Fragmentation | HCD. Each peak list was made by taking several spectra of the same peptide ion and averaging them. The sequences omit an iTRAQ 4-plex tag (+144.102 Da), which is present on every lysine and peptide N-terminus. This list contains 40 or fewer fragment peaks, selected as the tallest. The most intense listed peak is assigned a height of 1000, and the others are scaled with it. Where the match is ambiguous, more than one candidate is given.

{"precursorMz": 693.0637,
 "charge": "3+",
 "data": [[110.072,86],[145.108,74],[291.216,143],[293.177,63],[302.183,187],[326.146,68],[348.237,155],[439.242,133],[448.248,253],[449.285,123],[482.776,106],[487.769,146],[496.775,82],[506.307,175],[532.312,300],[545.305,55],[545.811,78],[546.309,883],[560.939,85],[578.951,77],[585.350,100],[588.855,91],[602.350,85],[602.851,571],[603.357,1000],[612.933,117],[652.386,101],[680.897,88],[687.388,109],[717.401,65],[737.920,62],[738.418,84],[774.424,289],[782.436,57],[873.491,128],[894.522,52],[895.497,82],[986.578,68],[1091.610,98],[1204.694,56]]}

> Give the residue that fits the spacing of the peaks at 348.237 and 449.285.
Between the peaks lies a gap of 101.048, matching threonine (T), for which the residue mass is 101.048.

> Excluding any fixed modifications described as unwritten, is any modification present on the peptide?
None.

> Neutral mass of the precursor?
Result 2076.169 Da; calc: (m/z − 1.00728) × 3.

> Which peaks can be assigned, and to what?
145.11 = intact tag, 291.22 = y1, 293.18 = y5-H2O++, 302.18 = y5++, 326.15 = GNPG internal, 348.24 = y2, 439.24 = b5-H2O++, 448.25 = b5++, 449.29 = y3, 487.77 = b6-H2O++, 496.78 = b6++, 506.31 = y4, 546.31 = b7++, 585.35 = y5-H2O, 602.85 = b8++, 603.36 = y5, 652.39 = b9++, 680.90 = b10++, 687.39 = precursor-NH3+++, 717.40 = y6, 737.92 = b11++, 738.42 = b11++ isotope, 774.42 = y7, 873.49 = y8, 895.50 = b5, 986.58 = y9, 1091.61 = b7, 1204.69 = b8

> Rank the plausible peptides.
1. YNKNSPVLVGNPGTGK [99%]

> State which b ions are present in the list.
b5, b6, b7, b8, b9, b10 and b11.

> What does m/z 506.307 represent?
The m/z 506.307 peak is y4, meaning the last 4 residues (GTGK), charge 1+.